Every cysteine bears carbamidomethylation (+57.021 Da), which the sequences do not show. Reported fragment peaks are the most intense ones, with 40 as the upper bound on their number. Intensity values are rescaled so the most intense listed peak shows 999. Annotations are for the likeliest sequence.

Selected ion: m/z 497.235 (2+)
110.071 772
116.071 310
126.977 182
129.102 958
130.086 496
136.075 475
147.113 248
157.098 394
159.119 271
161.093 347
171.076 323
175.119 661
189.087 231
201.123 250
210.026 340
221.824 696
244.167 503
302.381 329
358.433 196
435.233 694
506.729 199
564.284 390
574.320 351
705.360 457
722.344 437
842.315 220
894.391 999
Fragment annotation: 175.119 -> y(1) +R, 435.233 -> y(3) +PY, 564.284 -> y(4) +E, 722.344 -> y(6) +SA, 894.391 -> y(8) +GD, 157.098 -> b(2) +VG, 129.102 -> a(2), 136.075 -> Imm-Y
Ranking:
1) VGDSAEPYR 0.99
Formula: C42H64N12O16
Calculated mass: 992.4563 Da
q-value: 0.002
Precursor neutral mass: 992.455 Da

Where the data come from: Digestion protease: trypsin. MS instrument: Orbitrap Fusion. Charge deconvolution was applied to those fragments whose charge was readable.